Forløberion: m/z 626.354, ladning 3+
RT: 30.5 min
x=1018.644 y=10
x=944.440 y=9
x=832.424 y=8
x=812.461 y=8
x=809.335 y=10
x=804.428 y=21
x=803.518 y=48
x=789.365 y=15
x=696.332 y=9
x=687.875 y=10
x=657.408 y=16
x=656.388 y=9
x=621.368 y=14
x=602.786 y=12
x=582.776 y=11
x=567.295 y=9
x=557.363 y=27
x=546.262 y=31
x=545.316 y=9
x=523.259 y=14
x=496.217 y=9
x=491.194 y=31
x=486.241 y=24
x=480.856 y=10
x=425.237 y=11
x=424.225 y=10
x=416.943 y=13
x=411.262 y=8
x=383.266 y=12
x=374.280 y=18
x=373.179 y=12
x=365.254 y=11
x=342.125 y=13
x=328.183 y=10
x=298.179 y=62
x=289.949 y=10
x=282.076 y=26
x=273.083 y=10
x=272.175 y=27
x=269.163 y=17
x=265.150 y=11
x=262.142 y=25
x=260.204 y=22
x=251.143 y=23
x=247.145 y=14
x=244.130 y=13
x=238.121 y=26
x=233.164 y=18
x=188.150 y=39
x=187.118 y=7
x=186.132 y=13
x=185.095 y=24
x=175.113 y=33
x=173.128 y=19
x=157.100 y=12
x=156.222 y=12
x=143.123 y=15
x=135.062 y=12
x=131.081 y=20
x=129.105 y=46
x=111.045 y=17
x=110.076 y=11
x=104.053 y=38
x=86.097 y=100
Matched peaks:
imm. L/I	86.097
PSI internal	298.179
y7	803.518
y1-H2O	129.105
imm. M	104.053
y5	557.363
y2	260.204
b7	789.365
b11-NH3²⁺	602.786
b9-NH3	944.440
PSIL internal	411.262
ID: GKEEITMATIFVPSILK
Reliability: 0.90
Modified residues: none
Elemental formula: C86H145N19O25S
Theoretical neutral mass: 1876.0380 Da
Backbone bonds with an ion: 4 of 16
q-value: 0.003
Organism: Apis mellifera
Residues the ladder does not order: G1-M7, A8-I10, F11-V12, P13-I15, L16-K17

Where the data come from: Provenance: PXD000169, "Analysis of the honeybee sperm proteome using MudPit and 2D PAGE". The sample analysed here came from Apis mellifera. The study catalogues the proteins of honeybee sperm. Sperm was separated from seminal fluid of pooled ejaculates from sexually mature males and analysed by 2D PAGE with LC-MS of spots and by gel-free MudPIT. Sample conditions: material: sperm; time: adult male, 2-3 weeks after emergence; method: MudPIT, strong cation exchange then C18, Agilent QTOF. Proteolytic enzyme: trypsin.